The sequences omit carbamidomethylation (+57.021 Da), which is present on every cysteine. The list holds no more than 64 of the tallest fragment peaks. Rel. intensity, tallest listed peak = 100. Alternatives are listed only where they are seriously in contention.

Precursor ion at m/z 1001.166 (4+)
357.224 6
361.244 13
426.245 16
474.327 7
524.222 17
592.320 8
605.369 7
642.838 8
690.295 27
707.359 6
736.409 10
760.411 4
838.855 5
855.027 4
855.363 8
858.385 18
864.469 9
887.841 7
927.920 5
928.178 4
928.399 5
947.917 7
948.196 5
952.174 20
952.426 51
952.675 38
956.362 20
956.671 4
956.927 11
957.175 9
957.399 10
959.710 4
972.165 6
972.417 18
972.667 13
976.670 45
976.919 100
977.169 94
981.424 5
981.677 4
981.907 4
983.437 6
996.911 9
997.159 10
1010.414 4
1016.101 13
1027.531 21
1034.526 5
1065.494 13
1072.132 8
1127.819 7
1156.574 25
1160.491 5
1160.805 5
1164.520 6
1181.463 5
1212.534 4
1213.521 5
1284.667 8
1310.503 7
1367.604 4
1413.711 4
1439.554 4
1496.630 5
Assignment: VTRS[Phospho]PS[Phospho]PAPQEEHS[Phospho]EPEMTEEEKEYQMMLLTK (probable)
PTMs: phosphorylation on S4, phosphorylation on S6 and phosphorylation on S14; Monoisotopic mass: 4000.6260 Da; Share of listed intensity explained: 67%; Cleavages seen: 18 of 31; Protein match: Arginine/serine-rich protein PNISR (Pnisr, A2AJT4); Position in protein: 308-339; Organism: Mus musculus; Precursor neutral mass: 4000.635 Da; Order not shown by the fragments: V1-R3, P5-S6, P7-A8, P9-Q10, S14-E15, P16-E21, L30-K32
Peak labels:
357.224 b3
361.244 y3
426.245 b4-98
474.327 y4
524.222 b4
605.369 y5
642.838 y10(2+)
690.295 b6-98
707.359 y11(2+)
736.409 y6
855.027 y20(3+)
855.363 y20(3+) isotope
858.385 b8-98
864.469 y7
887.841 b15-98(2+)
956.362 b8
976.670 prec-98(4+)
976.919 prec-98(4+) isotope
977.169 prec-98(4+) 2nd isotope
996.911 prec-17(4+)
997.159 prec-17(4+) isotope
1016.101 y24(3+)
1027.531 y8
1065.494 y17(2+)
1072.132 y26(3+)
1156.574 y9
1164.520 y19-98(2+)
1181.463 b10
1212.534 b11-98
1213.521 y19(2+)
1284.667 y10
1310.503 b11
1413.711 y11
1439.554 b12

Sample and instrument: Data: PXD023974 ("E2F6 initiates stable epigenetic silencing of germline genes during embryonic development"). Organism(s): Mus musculus. Data acquired on Q Exactive Plus.